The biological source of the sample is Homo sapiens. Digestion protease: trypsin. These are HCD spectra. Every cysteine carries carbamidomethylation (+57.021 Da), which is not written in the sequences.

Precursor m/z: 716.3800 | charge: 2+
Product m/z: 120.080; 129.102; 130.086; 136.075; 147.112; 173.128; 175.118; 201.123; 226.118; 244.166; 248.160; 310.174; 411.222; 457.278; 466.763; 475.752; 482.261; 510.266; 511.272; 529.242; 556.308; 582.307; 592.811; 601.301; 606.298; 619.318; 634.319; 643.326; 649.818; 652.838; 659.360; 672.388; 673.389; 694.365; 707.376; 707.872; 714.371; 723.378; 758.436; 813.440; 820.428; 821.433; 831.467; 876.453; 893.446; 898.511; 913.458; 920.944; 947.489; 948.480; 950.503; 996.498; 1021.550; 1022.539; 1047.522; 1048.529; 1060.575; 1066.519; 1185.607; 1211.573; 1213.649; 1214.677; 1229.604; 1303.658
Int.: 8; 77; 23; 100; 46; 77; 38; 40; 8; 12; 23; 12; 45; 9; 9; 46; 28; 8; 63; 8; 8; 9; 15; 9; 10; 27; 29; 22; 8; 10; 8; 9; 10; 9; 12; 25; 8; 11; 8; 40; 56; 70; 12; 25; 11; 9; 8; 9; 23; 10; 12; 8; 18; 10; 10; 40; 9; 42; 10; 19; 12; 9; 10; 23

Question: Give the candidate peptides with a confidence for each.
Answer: KGGELASAVHAYTK
Confidence in the match: very high, 99%
Alternatives: nothing close

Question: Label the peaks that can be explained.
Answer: 129.102 is y1-H2O; 130.086 is y1-NH3; 136.075 is immonium Y; 147.112 is y1; 226.118 is b3-NH3; 248.160 is y2; 411.222 is y3; 475.752 is b10^2; 482.261 is y4; 511.272 is b11^2; 556.308 is b6; 592.811 is b12^2; 601.301 is y5-H2O; 619.318 is y5; 634.319 is b13-H2O^2; 643.326 is b13^2; 707.376 is p-H2O^2; 707.872 is p-NH3^2; 714.371 is b8; 813.440 is b9; 876.453 is y8; 947.489 is y9; 950.503 is b10; 1021.550 is b11; 1060.575 is y10; 1229.604 is y12-NH3; 1303.658 is y13

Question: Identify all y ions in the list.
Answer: y1, y2, y3, y4, y5, y8, y9, y10 and y13.

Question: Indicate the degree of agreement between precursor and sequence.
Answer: A theoretical m/z of 716.3832 puts the error at -4.4 ppm.